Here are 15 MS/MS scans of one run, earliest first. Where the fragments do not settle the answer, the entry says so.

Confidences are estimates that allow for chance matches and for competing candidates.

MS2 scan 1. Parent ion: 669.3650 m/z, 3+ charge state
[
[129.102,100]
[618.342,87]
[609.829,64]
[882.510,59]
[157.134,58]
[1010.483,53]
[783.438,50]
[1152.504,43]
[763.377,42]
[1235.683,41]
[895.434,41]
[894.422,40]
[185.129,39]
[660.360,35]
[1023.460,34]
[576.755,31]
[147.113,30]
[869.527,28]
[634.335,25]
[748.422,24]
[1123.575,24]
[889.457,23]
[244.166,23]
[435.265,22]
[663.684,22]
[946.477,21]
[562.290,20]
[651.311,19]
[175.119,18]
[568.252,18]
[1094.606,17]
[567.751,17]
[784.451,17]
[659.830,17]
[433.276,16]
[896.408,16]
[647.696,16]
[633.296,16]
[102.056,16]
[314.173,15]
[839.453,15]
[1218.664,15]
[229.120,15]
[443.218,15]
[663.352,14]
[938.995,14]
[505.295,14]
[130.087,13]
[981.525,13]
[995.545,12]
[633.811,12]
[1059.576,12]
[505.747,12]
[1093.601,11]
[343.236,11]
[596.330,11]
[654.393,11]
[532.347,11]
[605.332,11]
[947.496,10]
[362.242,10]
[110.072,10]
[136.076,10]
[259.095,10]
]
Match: KVGIGQAEVIDM[+15.9949]SEVASKK picked at isotope +1 (confidence 0.99)
Ion assignments:
m/z 102.06: immonium E
m/z 129.10: y1-18
m/z 130.09: y1-17
m/z 147.11: y1
m/z 362.24: y3
m/z 433.28: y4
m/z 505.75: y9(2+)
m/z 532.35: y5
m/z 562.29: y10(2+)
m/z 647.70: parent-64(3+)
m/z 654.39: b7
m/z 663.35: parent-17(3+)
m/z 663.68: parent-17(3+) M+1
m/z 748.42: y7
m/z 783.44: b8
m/z 882.51: b9
m/z 889.46: y17(2+)
m/z 939.00: y18(2+)
m/z 1010.48: y9
m/z 1059.58: y10-64
m/z 1093.60: b11-17
m/z 1094.61: b11-17 M+1
m/z 1123.58: y10

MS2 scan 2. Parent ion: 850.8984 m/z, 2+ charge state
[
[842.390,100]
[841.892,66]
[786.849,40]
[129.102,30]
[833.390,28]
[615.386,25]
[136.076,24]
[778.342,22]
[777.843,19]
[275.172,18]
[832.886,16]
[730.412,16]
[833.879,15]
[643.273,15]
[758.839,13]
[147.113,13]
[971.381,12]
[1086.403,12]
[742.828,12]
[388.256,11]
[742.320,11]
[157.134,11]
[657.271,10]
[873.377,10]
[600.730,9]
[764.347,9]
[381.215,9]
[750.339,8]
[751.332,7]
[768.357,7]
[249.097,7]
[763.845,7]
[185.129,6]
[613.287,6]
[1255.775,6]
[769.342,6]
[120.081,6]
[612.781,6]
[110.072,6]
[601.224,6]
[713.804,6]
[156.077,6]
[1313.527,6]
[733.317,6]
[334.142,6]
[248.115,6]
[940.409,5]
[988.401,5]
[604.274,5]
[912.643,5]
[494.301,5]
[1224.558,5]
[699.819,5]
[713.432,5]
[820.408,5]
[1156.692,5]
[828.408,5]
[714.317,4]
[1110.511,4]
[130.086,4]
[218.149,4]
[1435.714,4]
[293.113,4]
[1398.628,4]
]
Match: ALYENGIGDDGGIIGAK with a calcium ion in place of two protons (+37.947 Da) (unlocalised) (confidence 0.90)
Ion assignments:
m/z 129.10: y1-18
m/z 130.09: y1-17
m/z 136.08: immonium Y
m/z 147.11: y1
m/z 157.13: a2
m/z 185.13: b2
m/z 218.15: y2
m/z 275.17: y3
m/z 293.11: internal YE
m/z 388.26: y4
m/z 604.27: y13-17(2+)
m/z 612.78: y13(2+)
m/z 613.29: y13(2+) M+1
m/z 615.39: y7
m/z 730.41: y8
m/z 758.84: y15(2+)
m/z 841.89: parent-18(2+)
m/z 842.39: parent-17(2+)
m/z 940.41: y10
m/z 971.38: b9
m/z 1086.40: b10
m/z 1110.51: y12
m/z 1224.56: y13
m/z 1313.53: b13

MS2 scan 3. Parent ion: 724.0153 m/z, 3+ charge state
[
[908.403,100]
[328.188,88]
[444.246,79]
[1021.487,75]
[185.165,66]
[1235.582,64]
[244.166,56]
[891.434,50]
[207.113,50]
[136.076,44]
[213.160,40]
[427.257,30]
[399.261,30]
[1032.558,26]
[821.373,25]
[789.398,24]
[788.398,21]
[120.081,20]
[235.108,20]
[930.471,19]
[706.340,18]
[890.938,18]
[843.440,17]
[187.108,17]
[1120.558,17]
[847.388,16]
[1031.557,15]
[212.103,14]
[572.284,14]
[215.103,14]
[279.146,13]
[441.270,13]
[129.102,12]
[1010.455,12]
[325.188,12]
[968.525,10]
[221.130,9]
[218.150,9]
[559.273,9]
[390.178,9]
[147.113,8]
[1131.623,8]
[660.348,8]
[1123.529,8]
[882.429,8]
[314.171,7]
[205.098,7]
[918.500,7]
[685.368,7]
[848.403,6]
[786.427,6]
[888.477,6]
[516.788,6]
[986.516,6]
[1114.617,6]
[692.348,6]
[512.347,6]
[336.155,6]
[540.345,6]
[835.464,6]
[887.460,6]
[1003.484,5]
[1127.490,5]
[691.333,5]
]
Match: FGGQPGEYPTALSGTIFYSR plus a sodium ion in place of a proton (+21.982 Da), site not determined (confidence 0.40)
Ion assignments:
m/z 120.08: immonium F
m/z 136.08: immonium Y
m/z 205.10: b2
m/z 390.18: b4
m/z 572.28: y4
m/z 685.37: y5
m/z 843.44: y7
m/z 890.94: y16(2+)
m/z 930.47: y8
m/z 1127.49: b11

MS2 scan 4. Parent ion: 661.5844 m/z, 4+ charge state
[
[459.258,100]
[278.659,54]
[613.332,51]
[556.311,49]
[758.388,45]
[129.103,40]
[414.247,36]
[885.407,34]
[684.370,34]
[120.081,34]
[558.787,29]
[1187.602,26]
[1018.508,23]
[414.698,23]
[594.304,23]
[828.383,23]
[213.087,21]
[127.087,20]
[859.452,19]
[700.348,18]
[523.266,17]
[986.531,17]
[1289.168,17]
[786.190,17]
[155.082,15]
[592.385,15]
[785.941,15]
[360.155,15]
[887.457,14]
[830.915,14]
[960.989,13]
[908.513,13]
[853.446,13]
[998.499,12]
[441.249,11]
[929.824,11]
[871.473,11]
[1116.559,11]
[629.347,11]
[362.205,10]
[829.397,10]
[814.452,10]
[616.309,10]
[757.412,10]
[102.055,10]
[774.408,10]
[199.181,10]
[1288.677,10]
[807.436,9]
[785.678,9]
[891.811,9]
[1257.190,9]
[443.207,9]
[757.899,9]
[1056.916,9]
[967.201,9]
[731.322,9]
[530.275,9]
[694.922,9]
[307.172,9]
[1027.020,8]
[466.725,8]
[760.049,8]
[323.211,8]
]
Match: HALHFYYLAAPDFVLGPDSDPAAR (confidence 0.90)
Ion assignments:
m/z 120.08: immonium F
m/z 360.16: internal PDF
m/z 414.25: y4
m/z 414.70: y8(2+)
m/z 443.21: y9(2+)
m/z 466.73: b7(2+)
m/z 523.27: b8(2+)
m/z 558.79: b9(2+)
m/z 594.30: b10(2+)
m/z 616.31: y6
m/z 700.35: b12(2+)
m/z 731.32: y7
m/z 828.38: y8
m/z 885.41: y9
m/z 998.50: y10
m/z 1116.56: b9
m/z 1187.60: b10

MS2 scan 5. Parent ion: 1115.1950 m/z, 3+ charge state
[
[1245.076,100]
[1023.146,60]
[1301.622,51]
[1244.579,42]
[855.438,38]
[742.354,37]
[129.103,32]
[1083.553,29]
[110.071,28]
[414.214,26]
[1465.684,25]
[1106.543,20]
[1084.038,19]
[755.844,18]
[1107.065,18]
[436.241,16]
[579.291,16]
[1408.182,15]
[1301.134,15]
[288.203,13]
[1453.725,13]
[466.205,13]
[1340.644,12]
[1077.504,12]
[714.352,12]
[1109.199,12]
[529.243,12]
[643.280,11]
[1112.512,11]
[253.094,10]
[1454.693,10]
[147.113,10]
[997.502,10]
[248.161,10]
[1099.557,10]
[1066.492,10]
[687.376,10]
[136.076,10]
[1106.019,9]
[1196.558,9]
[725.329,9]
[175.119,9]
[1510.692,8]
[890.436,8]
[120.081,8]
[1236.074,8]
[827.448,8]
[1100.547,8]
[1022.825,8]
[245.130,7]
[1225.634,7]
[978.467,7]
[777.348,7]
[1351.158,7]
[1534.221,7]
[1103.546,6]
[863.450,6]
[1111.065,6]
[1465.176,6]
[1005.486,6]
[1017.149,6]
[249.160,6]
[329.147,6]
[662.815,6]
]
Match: LYHDNVLPFLTQEFDGEQYYRYDSTTK picked at isotope +1 (confidence 0.55); or LYHDNVLPFLTQ[+0.9840]EFDGEQYYRYDSTTK (confidence 0.35)
Ion assignments, taking the likeliest candidate:
m/z 110.07: immonium H
m/z 120.08: immonium F
m/z 129.10: y1-18
m/z 136.08: immonium Y
m/z 147.11: y1
m/z 248.16: y2
m/z 249.16: a2
m/z 329.15: internal DNV
m/z 414.21: b3
m/z 436.24: y4
m/z 466.21: internal HDNV
m/z 529.24: b4
m/z 643.28: b5
m/z 662.82: y10(2+)
m/z 725.33: b6-17
m/z 742.35: b6
m/z 755.84: y12(2+)
m/z 827.45: a7
m/z 855.44: b7
m/z 1099.56: b9
m/z 1109.20: parent-17(3+)
m/z 1196.56: y9
m/z 1236.07: y20-17(2+)
m/z 1244.58: y20(2+)
m/z 1245.08: y20(2+) M+1
m/z 1465.18: y24(2+)
m/z 1465.68: y24(2+) M+1
m/z 1510.69: y12

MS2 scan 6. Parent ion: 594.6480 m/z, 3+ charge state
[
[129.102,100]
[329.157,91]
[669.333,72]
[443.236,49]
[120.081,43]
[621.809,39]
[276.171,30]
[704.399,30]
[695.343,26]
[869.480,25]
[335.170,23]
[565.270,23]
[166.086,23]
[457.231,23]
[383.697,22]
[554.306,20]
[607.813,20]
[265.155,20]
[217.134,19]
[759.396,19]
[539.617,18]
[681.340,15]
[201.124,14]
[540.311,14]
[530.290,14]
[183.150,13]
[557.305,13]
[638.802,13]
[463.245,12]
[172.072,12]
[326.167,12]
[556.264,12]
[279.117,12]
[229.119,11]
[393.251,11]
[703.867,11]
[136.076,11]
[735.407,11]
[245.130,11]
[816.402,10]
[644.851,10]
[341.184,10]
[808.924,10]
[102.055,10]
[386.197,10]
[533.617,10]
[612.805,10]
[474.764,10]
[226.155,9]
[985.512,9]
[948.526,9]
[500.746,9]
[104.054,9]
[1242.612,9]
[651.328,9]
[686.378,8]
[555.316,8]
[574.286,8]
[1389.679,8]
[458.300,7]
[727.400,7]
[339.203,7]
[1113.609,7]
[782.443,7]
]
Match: unknown

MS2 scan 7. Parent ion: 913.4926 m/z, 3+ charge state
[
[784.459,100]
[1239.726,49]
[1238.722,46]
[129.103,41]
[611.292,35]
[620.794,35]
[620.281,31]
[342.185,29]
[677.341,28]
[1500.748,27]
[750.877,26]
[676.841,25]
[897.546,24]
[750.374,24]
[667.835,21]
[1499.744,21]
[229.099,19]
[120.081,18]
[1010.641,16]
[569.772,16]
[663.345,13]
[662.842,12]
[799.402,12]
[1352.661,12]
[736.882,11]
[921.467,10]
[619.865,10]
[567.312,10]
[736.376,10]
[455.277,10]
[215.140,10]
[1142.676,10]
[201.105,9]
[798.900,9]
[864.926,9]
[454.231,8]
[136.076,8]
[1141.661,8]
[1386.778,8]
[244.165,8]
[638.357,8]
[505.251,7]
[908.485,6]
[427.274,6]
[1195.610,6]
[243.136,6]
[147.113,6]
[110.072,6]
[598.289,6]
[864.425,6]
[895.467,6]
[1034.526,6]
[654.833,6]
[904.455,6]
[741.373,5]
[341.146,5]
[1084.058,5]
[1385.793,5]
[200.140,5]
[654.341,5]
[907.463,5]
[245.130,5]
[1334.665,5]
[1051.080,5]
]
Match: KLLDETGHDETLFPMLIPENLLAK picked at isotope +1 (confidence 0.90)
Ion assignments:
m/z 110.07: immonium H
m/z 120.08: immonium F
m/z 129.10: y1-18
m/z 147.11: y1
m/z 200.14: y2-18
m/z 201.11: internal PM-28
m/z 215.14: internal TL
m/z 229.10: internal PM
m/z 245.13: internal FP
m/z 341.15: internal PEN
m/z 342.19: b6-17(2+)
m/z 454.23: internal IPEN
m/z 505.25: b9(2+)
m/z 567.31: internal PENLL
m/z 569.77: b10(2+)
m/z 611.29: b11-18(2+)
m/z 619.87: y11(2+)
m/z 638.36: internal PENLLA
m/z 667.84: b12-18(2+)
m/z 676.84: b12(2+)
m/z 677.34: b12(2+) M+1
m/z 741.37: b13-18(2+)
m/z 750.37: b13(2+)
m/z 750.88: b13(2+) M+1
m/z 784.46: y7
m/z 798.90: b14(2+)
m/z 799.40: b14(2+) M+1
m/z 864.43: b15(2+)
m/z 864.93: b15(2+) M+1
m/z 897.55: y8
m/z 1141.66: y10
m/z 1195.61: b21-17(2+)
m/z 1238.72: y11
m/z 1239.73: y11 M+1
m/z 1334.67: b12-18
m/z 1352.66: b12
m/z 1385.79: y12
m/z 1499.74: b13
m/z 1500.75: b13 M+1

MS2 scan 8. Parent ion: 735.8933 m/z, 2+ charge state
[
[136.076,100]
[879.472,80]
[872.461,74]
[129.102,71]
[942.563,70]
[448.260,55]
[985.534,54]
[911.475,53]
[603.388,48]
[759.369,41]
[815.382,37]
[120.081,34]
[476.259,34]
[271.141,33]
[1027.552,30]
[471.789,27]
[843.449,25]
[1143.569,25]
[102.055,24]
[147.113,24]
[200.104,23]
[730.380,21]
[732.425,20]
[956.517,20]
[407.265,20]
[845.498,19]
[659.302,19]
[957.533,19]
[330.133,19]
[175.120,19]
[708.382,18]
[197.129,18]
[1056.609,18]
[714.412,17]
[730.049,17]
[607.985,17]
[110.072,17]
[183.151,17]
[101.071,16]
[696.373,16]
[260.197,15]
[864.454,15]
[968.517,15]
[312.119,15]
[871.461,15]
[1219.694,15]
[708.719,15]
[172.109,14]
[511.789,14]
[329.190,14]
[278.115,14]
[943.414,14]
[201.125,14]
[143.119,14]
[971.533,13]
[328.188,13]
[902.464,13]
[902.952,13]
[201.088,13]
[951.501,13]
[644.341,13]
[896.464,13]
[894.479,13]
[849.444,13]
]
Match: EAEIAIFFTPFGK picked at isotope +1 (confidence 0.99)
Ion assignments:
m/z 102.06: a1
m/z 120.08: immonium F
m/z 129.10: y1-18
m/z 147.11: y1
m/z 201.09: b2
m/z 312.12: b3-18
m/z 330.13: b3
m/z 448.26: y4
m/z 696.37: y6
m/z 843.45: y7
m/z 956.52: y8
m/z 1027.55: y9

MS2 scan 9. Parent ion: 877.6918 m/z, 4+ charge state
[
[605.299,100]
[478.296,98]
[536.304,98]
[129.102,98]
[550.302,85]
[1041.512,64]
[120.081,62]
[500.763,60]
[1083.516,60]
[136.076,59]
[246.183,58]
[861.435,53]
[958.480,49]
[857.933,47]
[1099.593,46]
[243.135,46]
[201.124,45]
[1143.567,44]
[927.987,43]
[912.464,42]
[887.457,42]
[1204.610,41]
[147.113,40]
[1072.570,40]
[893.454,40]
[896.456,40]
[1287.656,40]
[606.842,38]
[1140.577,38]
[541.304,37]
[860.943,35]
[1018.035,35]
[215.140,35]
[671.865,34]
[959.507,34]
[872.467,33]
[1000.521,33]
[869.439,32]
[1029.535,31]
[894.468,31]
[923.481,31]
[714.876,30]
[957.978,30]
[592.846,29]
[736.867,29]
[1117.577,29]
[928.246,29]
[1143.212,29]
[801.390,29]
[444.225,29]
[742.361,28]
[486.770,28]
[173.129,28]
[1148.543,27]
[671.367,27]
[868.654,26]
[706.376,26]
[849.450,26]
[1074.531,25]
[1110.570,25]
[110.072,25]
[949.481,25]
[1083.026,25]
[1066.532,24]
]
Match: RPEKFGGDLVLESYEALENAFVEGLHPM[+15.9949]DVK picked at isotope +2 (confidence 0.80); or RPEKFGGDLVLESYEALENAFVEGLHP[+15.9949]MDVK picked at isotope +2 (confidence 0.15)
Ion assignments, taking the likeliest candidate:
m/z 110.07: immonium H
m/z 120.08: immonium F
m/z 129.10: y1-18
m/z 136.08: immonium Y
m/z 147.11: y1
m/z 215.14: internal LE-28
m/z 243.14: internal LE
m/z 246.18: y2
m/z 444.23: b8(2+)
m/z 500.76: b9(2+)
m/z 541.30: b10-18(2+)
m/z 550.30: b10(2+)
m/z 605.30: y5
m/z 606.84: b11(2+)
m/z 671.37: b12(2+)
m/z 671.87: b12(2+) M+1
m/z 706.38: b13-17(2+)
m/z 714.88: b13(2+)
m/z 736.87: y13(2+)
m/z 742.36: y6
m/z 801.39: y14(2+)
m/z 857.93: y15(2+)
m/z 860.94: b15(2+)
m/z 869.44: b8-18
m/z 887.46: b16-18(2+)
m/z 893.45: y16(2+)
m/z 894.47: y8-18
m/z 896.46: b16(2+)
m/z 912.46: y8
m/z 957.98: y17(2+)
m/z 958.48: y17(2+) M+1
m/z 1000.52: b9
m/z 1041.51: y9
m/z 1074.53: b19(2+)
m/z 1083.03: y19(2+)
m/z 1099.59: b10
m/z 1140.58: y10
m/z 1287.66: y11

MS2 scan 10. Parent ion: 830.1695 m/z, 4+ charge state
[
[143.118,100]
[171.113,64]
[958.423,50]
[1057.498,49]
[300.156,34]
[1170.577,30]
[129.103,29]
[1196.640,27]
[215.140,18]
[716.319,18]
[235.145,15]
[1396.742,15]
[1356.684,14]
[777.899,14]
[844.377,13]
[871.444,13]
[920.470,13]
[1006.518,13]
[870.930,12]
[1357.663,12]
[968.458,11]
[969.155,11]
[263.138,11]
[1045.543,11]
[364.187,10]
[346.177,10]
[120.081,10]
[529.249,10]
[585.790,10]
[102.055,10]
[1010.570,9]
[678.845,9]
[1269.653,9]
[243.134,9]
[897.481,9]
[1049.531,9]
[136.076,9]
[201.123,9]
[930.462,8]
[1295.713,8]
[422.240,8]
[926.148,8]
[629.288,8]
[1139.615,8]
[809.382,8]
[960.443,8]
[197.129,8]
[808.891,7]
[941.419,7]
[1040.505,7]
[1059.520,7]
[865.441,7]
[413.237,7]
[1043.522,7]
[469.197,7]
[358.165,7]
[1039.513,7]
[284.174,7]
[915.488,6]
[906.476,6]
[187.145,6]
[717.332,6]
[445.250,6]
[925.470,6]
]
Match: AVELEDLNETIKTMSDGISVLVNQSSEEHK picked at isotope +2 (confidence 0.85)
Ion assignments:
m/z 102.06: immonium E
m/z 129.10: y1-18
m/z 143.12: a2
m/z 171.11: b2
m/z 187.15: internal TI-28
m/z 197.13: internal TI-18
m/z 201.12: internal IS
m/z 215.14: internal TI
m/z 243.13: internal EL
m/z 284.17: y2
m/z 300.16: b3
m/z 358.17: internal LED
m/z 413.24: b4
m/z 529.25: y9(2+)
m/z 585.79: y10(2+)
m/z 629.29: y5
m/z 678.85: y12(2+)
m/z 716.32: y6
m/z 844.38: y7
m/z 925.47: y25(3+)
m/z 930.46: y17(2+)
m/z 958.42: y8
m/z 968.46: y26(3+)
m/z 1057.50: y9
m/z 1170.58: y10
m/z 1269.65: y11
m/z 1356.68: y12

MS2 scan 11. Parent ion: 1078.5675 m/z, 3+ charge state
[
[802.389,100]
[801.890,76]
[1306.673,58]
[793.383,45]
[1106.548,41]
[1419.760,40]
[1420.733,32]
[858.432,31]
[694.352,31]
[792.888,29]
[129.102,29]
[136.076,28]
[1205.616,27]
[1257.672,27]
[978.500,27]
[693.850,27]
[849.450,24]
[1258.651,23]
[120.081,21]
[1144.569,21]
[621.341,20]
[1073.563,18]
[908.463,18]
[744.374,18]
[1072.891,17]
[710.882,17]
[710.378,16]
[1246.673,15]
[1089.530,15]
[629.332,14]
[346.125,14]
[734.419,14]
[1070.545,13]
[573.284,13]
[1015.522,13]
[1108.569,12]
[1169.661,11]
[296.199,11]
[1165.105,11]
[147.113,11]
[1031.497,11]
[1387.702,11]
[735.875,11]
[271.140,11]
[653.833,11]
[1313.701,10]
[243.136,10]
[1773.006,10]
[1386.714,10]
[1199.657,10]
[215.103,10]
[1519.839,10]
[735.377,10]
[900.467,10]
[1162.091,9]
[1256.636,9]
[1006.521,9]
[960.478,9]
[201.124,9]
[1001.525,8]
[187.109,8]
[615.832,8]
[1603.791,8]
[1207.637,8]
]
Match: DVYSGLDKH[+15.9949]LIETDLVLTVQEDITNMKK (confidence 0.65)
Ion assignments:
m/z 129.10: y1-18
m/z 136.08: immonium Y
m/z 147.11: y1
m/z 187.11: a2
m/z 201.12: internal TV
m/z 215.10: b2
m/z 243.14: internal IE
m/z 346.13: internal ETD
m/z 621.34: y5
m/z 629.33: b11(2+)
m/z 653.83: y11(2+)
m/z 693.85: b12(2+)
m/z 694.35: b12(2+) M+1
m/z 710.38: y12(2+)
m/z 710.88: y12(2+) M+1
m/z 734.42: y6
m/z 735.38: b13-18(2+)
m/z 735.88: b13-18(2+) M+1
m/z 744.37: b13(2+)
m/z 792.89: b14-18(2+)
m/z 793.38: b14-17(2+)
m/z 801.89: b14(2+)
m/z 802.39: b14(2+) M+1
m/z 849.45: y7
m/z 858.43: b15(2+)
m/z 960.48: y8-18
m/z 978.50: y8
m/z 1006.52: b18-17(2+)
m/z 1031.50: b9
m/z 1072.89: parent-17(3+)
m/z 1089.53: y9-17
m/z 1106.55: y9
m/z 1144.57: b10
m/z 1205.62: y10
m/z 1257.67: b11
m/z 1306.67: y11
m/z 1386.71: b12
m/z 1419.76: y12

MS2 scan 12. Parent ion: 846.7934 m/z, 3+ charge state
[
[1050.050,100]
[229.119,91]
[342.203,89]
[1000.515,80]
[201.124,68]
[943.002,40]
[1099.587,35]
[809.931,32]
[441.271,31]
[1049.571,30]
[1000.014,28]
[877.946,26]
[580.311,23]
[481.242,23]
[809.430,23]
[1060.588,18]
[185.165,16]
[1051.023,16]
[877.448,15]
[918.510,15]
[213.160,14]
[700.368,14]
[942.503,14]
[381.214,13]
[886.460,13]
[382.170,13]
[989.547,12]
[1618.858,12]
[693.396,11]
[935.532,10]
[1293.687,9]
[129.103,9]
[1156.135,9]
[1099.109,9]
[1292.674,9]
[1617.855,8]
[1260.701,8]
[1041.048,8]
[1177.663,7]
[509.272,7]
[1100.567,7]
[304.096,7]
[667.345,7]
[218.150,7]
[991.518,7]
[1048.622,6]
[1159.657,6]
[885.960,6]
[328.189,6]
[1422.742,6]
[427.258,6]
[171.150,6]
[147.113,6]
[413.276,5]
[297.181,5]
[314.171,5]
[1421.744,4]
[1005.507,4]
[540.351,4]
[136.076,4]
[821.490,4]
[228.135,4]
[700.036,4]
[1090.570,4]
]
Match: DILVVDLH[+15.9949]PVEDEINKLAQYAK (confidence 0.75)
Ion assignments:
m/z 129.10: y1-18
m/z 136.08: immonium Y
m/z 147.11: y1
m/z 185.17: internal LV-28
m/z 201.12: a2
m/z 213.16: internal LV
m/z 218.15: y2
m/z 228.14: internal IN
m/z 229.12: b2
m/z 314.17: internal VVD
m/z 328.19: internal VDL
m/z 342.20: b3
m/z 381.21: y3
m/z 382.17: internal DLH[+15.9949]
m/z 413.28: a4
m/z 427.26: internal LVVD
m/z 441.27: b4
m/z 481.24: internal VDLH[+15.9949]
m/z 509.27: y4
m/z 580.31: y5
m/z 693.40: y6
m/z 809.43: y14(2+)
m/z 809.93: y14(2+) M+1
m/z 821.49: y7
m/z 877.45: y15-17(2+)
m/z 877.95: y15-17(2+) M+1
m/z 885.96: y15(2+)
m/z 886.46: y15(2+) M+1
m/z 918.51: y8-17
m/z 935.53: y8
m/z 942.50: y16(2+)
m/z 1000.01: y17(2+)
m/z 1048.62: y9
m/z 1090.57: y19-17(2+)
m/z 1159.66: y10-18
m/z 1177.66: y10
m/z 1421.74: y12
m/z 1422.74: y12 M+1
m/z 1617.86: y14
m/z 1618.86: y14 M+1

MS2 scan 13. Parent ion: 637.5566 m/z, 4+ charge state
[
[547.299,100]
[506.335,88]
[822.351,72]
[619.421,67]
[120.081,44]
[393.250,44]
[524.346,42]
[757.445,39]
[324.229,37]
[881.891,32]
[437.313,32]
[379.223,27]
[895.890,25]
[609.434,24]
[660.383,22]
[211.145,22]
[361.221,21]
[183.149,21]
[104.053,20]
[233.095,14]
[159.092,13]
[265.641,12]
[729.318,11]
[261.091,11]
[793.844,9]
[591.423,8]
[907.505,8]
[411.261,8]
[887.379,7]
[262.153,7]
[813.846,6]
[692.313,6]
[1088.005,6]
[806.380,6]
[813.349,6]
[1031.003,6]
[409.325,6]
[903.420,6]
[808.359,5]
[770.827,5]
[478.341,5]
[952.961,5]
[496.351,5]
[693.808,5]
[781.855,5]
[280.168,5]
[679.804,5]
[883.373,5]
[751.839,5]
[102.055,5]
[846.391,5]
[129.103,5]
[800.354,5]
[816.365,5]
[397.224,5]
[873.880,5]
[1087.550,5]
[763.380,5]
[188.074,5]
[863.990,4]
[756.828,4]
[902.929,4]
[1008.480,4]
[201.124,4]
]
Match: MELNGVVIEDTFAEGFPIWVSR + a potassium ion in place of a proton (+37.956 Da) (site open) (confidence 0.40)
Ion assignments:
m/z 102.06: immonium E
m/z 104.05: immonium M
m/z 120.08: immonium F
m/z 159.09: immonium W
m/z 233.10: a2
m/z 261.09: b2
m/z 262.15: y2
m/z 265.64: y4-17(2+)
m/z 361.22: y3
m/z 379.22: y6(2+)
m/z 397.22: internal PIW
m/z 547.30: y4
m/z 660.38: y5
m/z 757.45: y6
m/z 781.86: y13(2+)
m/z 846.39: y14(2+)
m/z 902.93: y15(2+)

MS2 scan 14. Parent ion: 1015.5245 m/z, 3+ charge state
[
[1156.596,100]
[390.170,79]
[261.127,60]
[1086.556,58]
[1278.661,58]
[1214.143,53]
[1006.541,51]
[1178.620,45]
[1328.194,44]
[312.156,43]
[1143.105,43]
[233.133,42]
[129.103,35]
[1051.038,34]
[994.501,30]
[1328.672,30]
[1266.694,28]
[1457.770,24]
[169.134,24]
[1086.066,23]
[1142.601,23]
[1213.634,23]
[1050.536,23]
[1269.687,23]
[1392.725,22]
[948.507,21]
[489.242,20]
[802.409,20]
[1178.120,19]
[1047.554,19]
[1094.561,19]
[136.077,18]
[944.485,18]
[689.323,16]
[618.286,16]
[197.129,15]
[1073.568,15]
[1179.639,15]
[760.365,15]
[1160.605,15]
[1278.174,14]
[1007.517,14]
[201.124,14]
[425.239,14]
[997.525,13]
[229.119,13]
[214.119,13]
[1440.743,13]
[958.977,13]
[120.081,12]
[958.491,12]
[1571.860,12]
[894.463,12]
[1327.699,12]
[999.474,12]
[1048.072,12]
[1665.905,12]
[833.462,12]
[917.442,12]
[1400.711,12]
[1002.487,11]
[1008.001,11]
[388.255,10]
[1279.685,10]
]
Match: M[+15.9949]LEVEAALALAESELGMIPKEAAEEINR picked at isotope +1 (confidence 0.99)
Ion assignments:
m/z 197.13: b2-64
m/z 233.13: a2
m/z 261.13: b2
m/z 390.17: b3
m/z 489.24: b4
m/z 618.29: b5
m/z 689.32: b6
m/z 760.37: b7
m/z 802.41: y7
m/z 944.49: b9
m/z 958.49: y17(2+)
m/z 1048.07: b20-18(2+)
m/z 1050.54: y19(2+)
m/z 1051.04: y19(2+) M+1
m/z 1086.07: y20(2+)
m/z 1142.60: y21(2+)
m/z 1143.11: y21(2+) M+1
m/z 1156.60: y10
m/z 1178.12: y22(2+)
m/z 1178.62: y22(2+) M+1
m/z 1213.63: y23(2+)
m/z 1214.14: y23(2+) M+1
m/z 1269.69: y11
m/z 1278.17: y24(2+)
m/z 1327.70: y25(2+)
m/z 1328.19: y25(2+) M+1
m/z 1400.71: y12
m/z 1440.74: y13-17
m/z 1457.77: y13

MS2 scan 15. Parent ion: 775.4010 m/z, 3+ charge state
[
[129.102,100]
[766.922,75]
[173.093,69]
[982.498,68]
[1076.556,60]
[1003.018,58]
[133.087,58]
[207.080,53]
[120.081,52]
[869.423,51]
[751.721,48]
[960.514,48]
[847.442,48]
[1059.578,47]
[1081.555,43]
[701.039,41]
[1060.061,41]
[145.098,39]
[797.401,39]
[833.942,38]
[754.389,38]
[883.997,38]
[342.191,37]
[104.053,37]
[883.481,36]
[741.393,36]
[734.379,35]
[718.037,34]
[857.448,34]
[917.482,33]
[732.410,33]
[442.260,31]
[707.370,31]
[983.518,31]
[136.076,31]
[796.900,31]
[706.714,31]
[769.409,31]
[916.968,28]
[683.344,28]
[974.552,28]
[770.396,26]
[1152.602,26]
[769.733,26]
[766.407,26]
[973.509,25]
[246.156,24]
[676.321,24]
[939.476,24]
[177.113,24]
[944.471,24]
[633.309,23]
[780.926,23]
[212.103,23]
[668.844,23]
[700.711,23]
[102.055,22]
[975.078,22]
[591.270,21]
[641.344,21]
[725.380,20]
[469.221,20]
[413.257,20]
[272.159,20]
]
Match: ATGDDVVKASVEAVIDGINKLMG, carrying a sodium ion in place of a proton (+21.982 Da) at an undetermined site (confidence 0.90)
Ion assignments:
m/z 102.06: immonium E
m/z 104.05: immonium M
m/z 145.10: a2
m/z 173.09: b2
m/z 207.08: y2
m/z 212.10: b3-18
m/z 718.04: y21(3+)
m/z 725.38: y14-18(2+)
m/z 732.41: y7
m/z 734.38: y14(2+)
m/z 751.72: y22(3+)
m/z 769.41: parent-18(3+)
m/z 769.73: parent-17(3+)
m/z 796.90: b16(2+)
m/z 797.40: b16(2+) M+1
m/z 833.94: y16(2+)
m/z 857.45: b9
m/z 869.42: y8
m/z 883.48: y17(2+)
m/z 944.47: b10
m/z 982.50: y9
m/z 1003.02: b20(2+)
m/z 1076.56: y21(2+)
m/z 1081.56: y10
m/z 1152.60: y11

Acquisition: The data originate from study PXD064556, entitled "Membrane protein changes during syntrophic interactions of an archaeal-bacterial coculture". The study covers Nitratidesulfovibrio vulgaris str. Hildenborough and Methanococcus maripaludis S2. Sample details: treatment: monoculture; material: whole cells; medium: CCMA medium, anaerobic, 37 °C; time: stationary phase. Protease for the digest: trypsin. Note that the data were acquired on Orbitrap Exploris 480 with HCD fragmentation.